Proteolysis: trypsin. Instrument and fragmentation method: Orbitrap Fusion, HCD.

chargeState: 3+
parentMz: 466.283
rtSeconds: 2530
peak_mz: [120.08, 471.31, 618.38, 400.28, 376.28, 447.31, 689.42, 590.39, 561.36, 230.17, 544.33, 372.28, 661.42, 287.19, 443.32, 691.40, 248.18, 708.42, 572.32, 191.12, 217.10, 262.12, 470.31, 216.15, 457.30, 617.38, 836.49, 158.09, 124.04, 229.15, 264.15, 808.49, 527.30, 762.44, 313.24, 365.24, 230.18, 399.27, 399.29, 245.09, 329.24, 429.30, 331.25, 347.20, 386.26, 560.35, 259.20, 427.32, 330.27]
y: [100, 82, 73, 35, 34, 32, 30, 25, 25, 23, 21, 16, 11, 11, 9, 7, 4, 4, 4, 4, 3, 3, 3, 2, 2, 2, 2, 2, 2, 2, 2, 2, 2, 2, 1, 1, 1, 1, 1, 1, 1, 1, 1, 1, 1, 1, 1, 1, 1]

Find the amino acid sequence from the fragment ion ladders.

Precursor: m/z 466.283; charge: 3+; neutral mass: 1395.827 Da.

y ions in order from the C-terminus, measured from water plus a proton (19.018):
y1 376.28: +357.26 = K(+229.16)
y2 447.31: +71.03 = A
y3 561.36: +114.05 = N
y4 708.42: +147.06 = F
Going from the last y ion to the whole peptide (MH+): 688.41 = an unresolved gap

For the b series, read from the N-terminus and start from a proton (1.007):
b1 287.19: +286.18 = G with the terminal +229.16
b2 400.28: +113.09 = L/I
b3 471.31: +71.03 = A
b4 618.38: +147.07 = F
b5 689.42: +71.04 = A
b6 836.49: +147.07 = F
Remaining mass between the last b ion and MH+ - H2O: 542.33 = an unresolved gap

The peptide assignment is (tmt)-GIAFAFNAK(tmt), for which the calculated mass is 1395.828 Da. The ladders do not distinguish L from I.

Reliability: confident, 99%
Peak identities: y1 (376.28), y2 (447.31), y3 (561.36), y4 (708.42), b1 (287.19), b2 (400.28), b3 (471.31), b4 (618.38), b5 (689.42), b6 (836.49), y2-18 (429.30), y3-17 (544.33), y4-17 (691.40), y5-17 (762.44), a1 (259.20), a2 (372.28), a3 (443.32), a4 (590.39), a5 (661.42), a6 (808.49), internal FN (262.12), Imm-F (120.08), tag ion (230.17)